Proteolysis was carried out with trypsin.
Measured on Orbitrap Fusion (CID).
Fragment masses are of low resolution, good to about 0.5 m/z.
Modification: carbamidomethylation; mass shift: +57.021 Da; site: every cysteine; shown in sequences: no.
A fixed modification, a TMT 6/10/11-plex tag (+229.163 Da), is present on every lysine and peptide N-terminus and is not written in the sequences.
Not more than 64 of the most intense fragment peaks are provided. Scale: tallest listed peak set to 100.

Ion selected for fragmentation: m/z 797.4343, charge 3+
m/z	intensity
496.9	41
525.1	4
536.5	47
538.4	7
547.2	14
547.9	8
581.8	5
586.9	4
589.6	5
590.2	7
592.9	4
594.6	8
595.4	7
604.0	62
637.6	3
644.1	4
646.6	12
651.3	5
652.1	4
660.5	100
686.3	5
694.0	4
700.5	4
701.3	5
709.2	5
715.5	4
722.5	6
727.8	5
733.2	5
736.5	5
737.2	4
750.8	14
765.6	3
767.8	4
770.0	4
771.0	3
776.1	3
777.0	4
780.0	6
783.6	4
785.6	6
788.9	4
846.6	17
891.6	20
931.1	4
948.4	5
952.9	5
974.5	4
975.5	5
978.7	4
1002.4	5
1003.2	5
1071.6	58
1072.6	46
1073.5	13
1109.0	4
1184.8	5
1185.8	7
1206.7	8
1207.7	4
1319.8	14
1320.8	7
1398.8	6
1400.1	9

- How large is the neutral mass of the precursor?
  Applying (m/z − 1.00728) × 3 yields 2389.281 Da.

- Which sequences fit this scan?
  RFETNDTLLPQCWIVLR
ID confidence: confident, 99%

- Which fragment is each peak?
  b6(2+) at 496.9 | y8(2+) at 536.5 | b7(2+) at 547.2 | y9(2+) at 592.9 | b8(2+) at 604.0 | b9(2+) at 660.5 | y6 at 846.6 | b6-17 at 975.5 | y8 at 1071.6 | y8+i at 1072.6 | y9 at 1184.8 | b8 at 1206.7 | b8+i at 1207.7 | b9 at 1319.8 | b9+i at 1320.8

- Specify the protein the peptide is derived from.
  tRNA(His) guanylyltransferase (PAPYR_9458, A0ABQ8UFG1), residues 20 to 36.

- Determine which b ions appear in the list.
  b6, b7, b8 and b9.